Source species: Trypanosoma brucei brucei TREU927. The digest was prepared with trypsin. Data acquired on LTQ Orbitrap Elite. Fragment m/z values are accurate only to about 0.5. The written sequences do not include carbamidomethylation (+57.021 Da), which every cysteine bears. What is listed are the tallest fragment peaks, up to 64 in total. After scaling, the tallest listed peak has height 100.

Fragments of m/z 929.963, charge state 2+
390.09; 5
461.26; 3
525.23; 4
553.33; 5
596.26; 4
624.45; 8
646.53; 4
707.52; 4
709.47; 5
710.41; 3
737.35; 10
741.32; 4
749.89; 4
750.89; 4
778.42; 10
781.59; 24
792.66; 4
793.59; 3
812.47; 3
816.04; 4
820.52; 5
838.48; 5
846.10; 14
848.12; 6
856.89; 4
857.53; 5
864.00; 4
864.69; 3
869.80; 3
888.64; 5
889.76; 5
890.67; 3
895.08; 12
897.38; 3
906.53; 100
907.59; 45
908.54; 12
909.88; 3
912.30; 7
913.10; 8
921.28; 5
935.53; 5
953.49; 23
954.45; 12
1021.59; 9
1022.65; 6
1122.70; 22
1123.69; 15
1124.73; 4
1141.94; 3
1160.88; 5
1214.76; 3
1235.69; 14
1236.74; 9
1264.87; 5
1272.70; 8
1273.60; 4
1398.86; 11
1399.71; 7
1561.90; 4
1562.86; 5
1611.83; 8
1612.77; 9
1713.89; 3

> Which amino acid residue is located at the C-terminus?
Lysine (K)

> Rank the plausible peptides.
APEYYITDPYRELTK 99%

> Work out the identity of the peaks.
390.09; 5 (none)
461.26; 3 (b4)
525.23; 4 (none)
553.33; 5 (none)
596.26; 4 (a5)
624.45; 8 (b5)
646.53; 4 (y5)
707.52; 4 (none)
709.47; 5 (a6)
710.41; 3 (none)
737.35; 10 (b6)
741.32; 4 (none)
749.89; 4 (none)
750.89; 4 (none)
778.42; 10 (none)
781.59; 24 (y12^2)
792.66; 4 (none)
793.59; 3 (none)
812.47; 3 (none)
816.04; 4 (none)
820.52; 5 (b7-18)
838.48; 5 (b7)
846.10; 14 (y13^2)
848.12; 6 (none)
856.89; 4 (none)
857.53; 5 (none)
864.00; 4 (none)
864.69; 3 (none)
869.80; 3 (none)
888.64; 5 (y7-18)
889.76; 5 (none)
890.67; 3 (none)
895.08; 12 (none)
897.38; 3 (none)
906.53; 100 (y7)
907.59; 45 (y7 iso1)
908.54; 12 (none)
909.88; 3 (none)
912.30; 7 (none)
913.10; 8 (none)
921.28; 5 (none)
935.53; 5 (b8-18)
953.49; 23 (b8)
954.45; 12 (b8 iso1)
1021.59; 9 (y8)
1022.65; 6 (y8 iso1)
1122.70; 22 (y9)
1123.69; 15 (y9 iso1)
1124.73; 4 (none)
1141.94; 3 (none)
1160.88; 5 (none)
1214.76; 3 (none)
1235.69; 14 (y10)
1236.74; 9 (y10 iso1)
1264.87; 5 (none)
1272.70; 8 (none)
1273.60; 4 (none)
1398.86; 11 (y11)
1399.71; 7 (y11 iso1)
1561.90; 4 (y12)
1562.86; 5 (y12 iso1)
1611.83; 8 (b13)
1612.77; 9 (b13 iso1)
1713.89; 3 (none)

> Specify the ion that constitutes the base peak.
Ion: y7. m/z: 906.53. Corresponds to the last 7 residues (PYRELTK), charge 1+.